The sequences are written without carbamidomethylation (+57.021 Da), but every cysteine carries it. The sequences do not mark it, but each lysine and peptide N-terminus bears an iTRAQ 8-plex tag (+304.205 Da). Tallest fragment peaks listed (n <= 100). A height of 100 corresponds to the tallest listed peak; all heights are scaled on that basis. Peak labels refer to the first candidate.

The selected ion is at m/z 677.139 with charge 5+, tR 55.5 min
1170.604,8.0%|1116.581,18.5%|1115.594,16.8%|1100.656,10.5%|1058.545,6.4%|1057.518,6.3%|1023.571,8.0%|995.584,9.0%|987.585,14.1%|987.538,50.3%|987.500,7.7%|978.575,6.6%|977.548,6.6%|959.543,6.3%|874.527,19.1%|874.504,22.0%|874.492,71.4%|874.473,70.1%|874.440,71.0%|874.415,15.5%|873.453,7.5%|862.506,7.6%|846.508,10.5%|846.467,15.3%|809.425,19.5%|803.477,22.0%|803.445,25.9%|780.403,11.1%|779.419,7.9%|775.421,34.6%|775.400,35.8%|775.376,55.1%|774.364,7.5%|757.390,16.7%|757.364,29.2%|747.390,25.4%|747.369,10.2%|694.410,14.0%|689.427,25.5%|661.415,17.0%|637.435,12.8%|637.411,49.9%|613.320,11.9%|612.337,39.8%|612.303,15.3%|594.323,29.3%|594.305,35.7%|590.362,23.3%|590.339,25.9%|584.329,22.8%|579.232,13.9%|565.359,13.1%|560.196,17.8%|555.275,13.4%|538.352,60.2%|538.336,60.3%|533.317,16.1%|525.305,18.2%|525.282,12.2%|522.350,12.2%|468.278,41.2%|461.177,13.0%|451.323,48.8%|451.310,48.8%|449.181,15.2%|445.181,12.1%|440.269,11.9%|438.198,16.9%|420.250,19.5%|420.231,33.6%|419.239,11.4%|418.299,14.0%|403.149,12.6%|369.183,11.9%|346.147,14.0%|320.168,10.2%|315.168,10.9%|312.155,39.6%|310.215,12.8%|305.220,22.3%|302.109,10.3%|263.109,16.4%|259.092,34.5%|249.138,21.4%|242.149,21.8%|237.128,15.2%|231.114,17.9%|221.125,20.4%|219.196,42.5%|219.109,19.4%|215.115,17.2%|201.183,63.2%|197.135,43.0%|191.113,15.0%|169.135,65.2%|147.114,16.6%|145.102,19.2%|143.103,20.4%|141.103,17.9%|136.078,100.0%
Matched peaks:
451.323 y1 +K
538.352 y2 +S
637.411 y3 +V
995.584 y7
468.278 b1 +Y
525.305 b2 +G
612.337 b3 +S
775.400 b4 +Y
874.473 b5 +V
987.538 b6 +L
1115.594 b7 +Q
310.215 y3-18^2
977.548 y7-18
594.323 b3-18
757.390 b4-18
584.329 a3
369.183 internal-PVDG
136.078 imm. Y
Peptide call: YGSYVLQFADDFTYTDPVDGSVVSK
Estimated probability: 90%
Modifications: only the fixed ones
Formula: C141[13C]14H229N33[15N]2O49
Calculated mass: 3380.6914 Da
Bonds covered: 11 of 24
Residues the ladder does not order: F8-V18, D19-V22

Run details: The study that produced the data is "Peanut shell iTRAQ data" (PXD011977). The sample comes from Arachis hypogaea. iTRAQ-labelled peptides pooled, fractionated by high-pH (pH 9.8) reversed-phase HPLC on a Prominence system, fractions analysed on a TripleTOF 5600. Conditions of this sample: run type: fraction series; material: shell; extract: high-pH reversed-phase peptide fraction; itraq channels: mixed treatment conditions. Proteolysis was carried out with trypsin. Measured on TripleTOF 5600.